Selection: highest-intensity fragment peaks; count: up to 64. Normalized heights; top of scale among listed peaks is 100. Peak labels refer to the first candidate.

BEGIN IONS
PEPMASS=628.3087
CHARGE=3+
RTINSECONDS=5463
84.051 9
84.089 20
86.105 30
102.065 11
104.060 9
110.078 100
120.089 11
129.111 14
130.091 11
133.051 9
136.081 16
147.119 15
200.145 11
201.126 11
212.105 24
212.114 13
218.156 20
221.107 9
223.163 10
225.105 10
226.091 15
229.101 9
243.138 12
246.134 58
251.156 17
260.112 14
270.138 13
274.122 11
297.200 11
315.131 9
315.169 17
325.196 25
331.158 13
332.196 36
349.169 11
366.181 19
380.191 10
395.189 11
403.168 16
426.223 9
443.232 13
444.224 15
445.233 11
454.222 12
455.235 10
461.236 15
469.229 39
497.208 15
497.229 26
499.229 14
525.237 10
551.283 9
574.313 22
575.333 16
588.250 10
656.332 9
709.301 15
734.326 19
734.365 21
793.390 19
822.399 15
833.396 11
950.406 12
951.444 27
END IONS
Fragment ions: y1-NH3+ (130.091), y1+ (147.119), y2-H2O+ (200.145), y2-NH3+ (201.126), y2+ (218.156), int. ENA (315.131), y3-NH3+ (315.169), y3+ (332.196), int. DIH (366.181), b7-NH3++ (403.168), y4-H2O+ (443.232), y4-NH3+ (444.224), y4+ (461.236), a4+ (469.229), b4+ (497.208), y5+ (574.313), b6+ (709.301), y6+ (734.365), b7+ (822.399), y7+ (833.396), b8+ (951.444)
Sequence: MDIHPN[Deamidated]LEVVC[Carbamidomethyl]LENAK
ID confidence: 95%
Molecular formula: C80H131N21O27S2; Calculated mass: 1881.8965 Da; Mass error: +4.1 ppm; Matched intensity: 34%; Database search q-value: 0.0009

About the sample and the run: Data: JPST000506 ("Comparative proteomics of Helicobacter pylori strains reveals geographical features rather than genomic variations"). Experimental condition: organism: Helicobacter pylori. Digestion enzyme: trypsin.